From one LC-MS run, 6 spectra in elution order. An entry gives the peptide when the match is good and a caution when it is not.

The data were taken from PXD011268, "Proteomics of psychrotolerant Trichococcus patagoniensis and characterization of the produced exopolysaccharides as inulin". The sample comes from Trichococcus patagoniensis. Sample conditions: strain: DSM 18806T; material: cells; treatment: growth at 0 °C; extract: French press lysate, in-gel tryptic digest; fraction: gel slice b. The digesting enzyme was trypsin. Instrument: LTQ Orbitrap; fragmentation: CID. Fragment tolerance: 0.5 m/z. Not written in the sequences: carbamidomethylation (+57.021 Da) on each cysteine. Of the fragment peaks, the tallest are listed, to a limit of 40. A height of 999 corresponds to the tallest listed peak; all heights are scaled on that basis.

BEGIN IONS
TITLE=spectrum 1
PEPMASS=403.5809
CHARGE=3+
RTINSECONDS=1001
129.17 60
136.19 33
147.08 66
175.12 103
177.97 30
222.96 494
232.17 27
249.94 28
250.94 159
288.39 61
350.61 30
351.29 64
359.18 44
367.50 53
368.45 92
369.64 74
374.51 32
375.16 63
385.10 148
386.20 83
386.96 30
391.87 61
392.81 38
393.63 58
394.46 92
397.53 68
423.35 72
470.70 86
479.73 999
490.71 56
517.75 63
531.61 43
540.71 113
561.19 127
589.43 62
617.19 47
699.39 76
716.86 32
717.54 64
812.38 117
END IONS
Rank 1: SYLKKESLIK
Match probability: 99%
Annotation: [(147.08, "y1"), (589.43, "y5"), (717.54, "y6"), (359.18, "y6²⁺"), (423.35, "y7²⁺"), (479.73, "y8²⁺"), (561.19, "y9²⁺"), (129.17, "y1-H2O"), (222.96, "a2"), (250.94, "b2 or b6³⁺"), (136.19, "imm(Y)")]

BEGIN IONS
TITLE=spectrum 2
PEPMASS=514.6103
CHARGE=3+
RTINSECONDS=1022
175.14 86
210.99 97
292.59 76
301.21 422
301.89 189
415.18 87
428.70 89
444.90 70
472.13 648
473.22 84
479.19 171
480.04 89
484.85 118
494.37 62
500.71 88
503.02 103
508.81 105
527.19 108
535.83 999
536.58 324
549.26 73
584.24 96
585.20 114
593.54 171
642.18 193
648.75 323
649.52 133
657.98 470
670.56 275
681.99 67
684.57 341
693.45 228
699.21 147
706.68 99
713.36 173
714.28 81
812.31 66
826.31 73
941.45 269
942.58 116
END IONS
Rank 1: AREDLGALDRAQAR
Match probability: 99%
Annotation: [(175.14, "y1"), (415.18, "y7²⁺"), (479.19, "y9²⁺"), (535.83, "y10²⁺"), (593.54, "y11²⁺"), (657.98, "y12²⁺"), (472.13, "b4"), (585.20, "b5"), (642.18, "b6"), (713.36, "b7"), (826.31, "b8"), (941.45, "b9"), (549.26, "b10²⁺"), (648.75, "b12²⁺"), (684.57, "b13²⁺"), (699.21, "y6-NH3"), (812.31, "y7-NH3"), (210.99, "b2-NH3"), (301.21, "y5²⁺ or y8³⁺"), (584.24, "y5-NH3 or y11-H2O²⁺"), (508.81, "precursor-H2O³⁺"), (473.22, "b4 isotope"), (714.28, "b7 isotope"), (942.58, "b9 isotope")]

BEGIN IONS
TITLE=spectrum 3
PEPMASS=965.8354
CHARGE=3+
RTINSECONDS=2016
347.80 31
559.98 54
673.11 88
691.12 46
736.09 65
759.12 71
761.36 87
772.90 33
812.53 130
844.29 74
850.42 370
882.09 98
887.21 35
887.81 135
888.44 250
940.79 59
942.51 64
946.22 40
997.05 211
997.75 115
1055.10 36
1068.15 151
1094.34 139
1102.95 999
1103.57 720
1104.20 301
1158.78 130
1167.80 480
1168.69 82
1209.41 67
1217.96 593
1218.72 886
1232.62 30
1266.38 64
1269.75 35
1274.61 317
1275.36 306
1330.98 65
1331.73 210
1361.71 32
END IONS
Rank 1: LYKVSNGAGTMSVSLVADENPFAQGALR
Match probability: 50%
Annotation: [(1102.95, "y10"), (1217.96, "y11"), (844.29, "y16²⁺"), (887.81, "y17²⁺"), (1167.80, "b23-H2O²⁺")]

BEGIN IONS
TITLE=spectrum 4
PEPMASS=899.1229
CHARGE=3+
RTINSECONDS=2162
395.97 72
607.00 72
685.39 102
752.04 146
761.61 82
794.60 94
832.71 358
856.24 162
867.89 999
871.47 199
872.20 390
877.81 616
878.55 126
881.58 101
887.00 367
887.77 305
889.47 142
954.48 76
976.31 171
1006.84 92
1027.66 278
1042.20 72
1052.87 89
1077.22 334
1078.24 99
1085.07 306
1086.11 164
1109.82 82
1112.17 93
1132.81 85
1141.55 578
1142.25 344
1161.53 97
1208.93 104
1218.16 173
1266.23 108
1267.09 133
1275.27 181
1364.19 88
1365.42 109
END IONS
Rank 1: EAGGVLDM[Oxidation]DTKVVSSITSHSAGYLNK
Match probability: 90%
Annotation: [(752.04, "y7"), (889.47, "y8"), (976.31, "y9"), (1077.22, "y10"), (954.48, "y18²⁺"), (1027.66, "y19²⁺"), (685.39, "y19³⁺"), (1085.07, "y20²⁺"), (1141.55, "y21²⁺"), (794.60, "y22³⁺"), (832.71, "y24³⁺"), (856.24, "y25³⁺"), (1161.53, "b23²⁺"), (1218.16, "b24²⁺"), (872.20, "y8-NH3"), (395.97, "b5-H2O"), (1006.84, "b20-H2O²⁺"), (1042.20, "b21-H2O²⁺"), (1208.93, "b24-H2O²⁺"), (1275.27, "b25²⁺ or y25-NH3²⁺"), (1078.24, "y10 isotope")]

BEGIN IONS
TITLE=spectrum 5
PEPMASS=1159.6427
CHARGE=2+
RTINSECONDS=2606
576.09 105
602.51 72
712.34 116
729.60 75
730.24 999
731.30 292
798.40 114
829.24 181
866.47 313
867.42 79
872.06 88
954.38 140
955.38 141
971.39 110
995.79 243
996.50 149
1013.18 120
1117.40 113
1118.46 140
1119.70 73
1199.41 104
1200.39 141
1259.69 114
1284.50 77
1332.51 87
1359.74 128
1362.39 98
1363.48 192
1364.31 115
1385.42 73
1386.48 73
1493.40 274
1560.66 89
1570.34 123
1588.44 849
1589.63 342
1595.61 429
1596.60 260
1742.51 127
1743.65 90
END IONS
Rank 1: VIDTFFPITKGGAAAVPGPFGAGK
Match probability: 90%
Annotation: [(730.24, "y8"), (829.24, "y9"), (971.39, "y11"), (1284.50, "y15"), (1385.42, "y16"), (1595.61, "y18"), (798.40, "y18²⁺"), (995.79, "y21²⁺"), (1588.44, "b16"), (1560.66, "a16"), (576.09, "y6 or b5"), (872.06, "y19²⁺ or b18²⁺"), (1742.51, "y19 or b18"), (731.30, "y8 isotope"), (1386.48, "y16 isotope"), (1589.63, "b16 isotope"), (1596.60, "y18 isotope")]

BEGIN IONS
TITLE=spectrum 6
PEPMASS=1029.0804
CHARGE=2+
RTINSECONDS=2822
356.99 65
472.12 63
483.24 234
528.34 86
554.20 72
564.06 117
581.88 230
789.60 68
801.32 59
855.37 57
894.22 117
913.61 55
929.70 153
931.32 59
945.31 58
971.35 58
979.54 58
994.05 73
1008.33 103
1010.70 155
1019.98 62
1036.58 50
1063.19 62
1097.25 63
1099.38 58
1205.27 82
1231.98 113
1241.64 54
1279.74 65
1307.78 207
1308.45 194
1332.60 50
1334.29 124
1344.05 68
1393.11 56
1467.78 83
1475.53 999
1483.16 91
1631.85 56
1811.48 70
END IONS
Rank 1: VVAGVGVPQITAIYDAASVAR
Match probability: 90%
Annotation: [(1475.53, "y14"), (894.22, "y18²⁺"), (929.70, "y19²⁺"), (979.54, "y20²⁺"), (483.24, "b6"), (581.88, "b7"), (1205.27, "b13"), (564.06, "b7-H2O"), (554.20, "a7"), (1019.98, "precursor-H2O²⁺")]